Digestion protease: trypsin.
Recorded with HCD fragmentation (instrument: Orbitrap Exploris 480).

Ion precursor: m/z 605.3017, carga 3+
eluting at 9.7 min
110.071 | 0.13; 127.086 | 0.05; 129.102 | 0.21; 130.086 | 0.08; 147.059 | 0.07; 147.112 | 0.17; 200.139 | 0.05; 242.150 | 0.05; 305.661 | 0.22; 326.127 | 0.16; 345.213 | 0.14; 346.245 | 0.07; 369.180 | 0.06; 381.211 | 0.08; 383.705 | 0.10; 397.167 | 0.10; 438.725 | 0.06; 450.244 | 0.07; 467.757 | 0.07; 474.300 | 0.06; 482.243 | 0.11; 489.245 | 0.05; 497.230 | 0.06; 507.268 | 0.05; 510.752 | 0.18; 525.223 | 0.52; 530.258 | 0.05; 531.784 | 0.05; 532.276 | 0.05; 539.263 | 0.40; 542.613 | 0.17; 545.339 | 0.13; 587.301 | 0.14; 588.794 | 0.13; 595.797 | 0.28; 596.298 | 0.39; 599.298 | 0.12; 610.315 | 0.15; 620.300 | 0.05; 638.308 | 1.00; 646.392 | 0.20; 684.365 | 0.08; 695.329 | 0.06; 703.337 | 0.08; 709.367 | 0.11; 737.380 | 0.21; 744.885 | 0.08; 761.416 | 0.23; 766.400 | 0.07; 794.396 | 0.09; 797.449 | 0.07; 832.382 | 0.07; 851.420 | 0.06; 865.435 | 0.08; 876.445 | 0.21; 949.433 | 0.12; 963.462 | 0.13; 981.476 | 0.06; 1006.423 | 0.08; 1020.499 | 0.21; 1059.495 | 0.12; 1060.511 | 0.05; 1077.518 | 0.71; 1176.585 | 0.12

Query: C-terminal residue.
Lysine, K.

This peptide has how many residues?
A total of 19 residues.

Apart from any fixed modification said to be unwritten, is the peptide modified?
None.

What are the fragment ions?
147.112 = y1; 346.245 = y3; 474.300 = y4; 545.339 = y5; 646.392 = y6; 761.416 = y7; 381.211 = y7^2; 876.445 = y8; 438.725 = y8^2; 963.462 = y9; 482.243 = y9^2; 1020.499 = y10; 510.752 = y10^2; 1077.518 = y11; 539.263 = y11^2; 1176.585 = y12; 588.794 = y12^2; 709.367 = y15^2; 744.885 = y16^2; 542.613 = y17^3; 326.127 = b3; 397.167 = b4; 525.223 = b6; 638.308 = b7; 737.380 = b8; 794.396 = b9; 851.420 = b10; 129.102 = y1-H2O; 130.086 = y1-NH3; 1059.495 = y11-H2O; 530.258 = y11-H2O^2; 620.300 = b7-H2O; 497.230 = a6; 610.315 = a7; 766.400 = a9; 599.298 = p-H2O^3; 200.139 = internal-AK; 242.150 = internal-GAI; 110.071 = imm(H)

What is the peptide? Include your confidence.
MGHAGAIVGGSDDTAQAKK
Estimated confidence: 0.99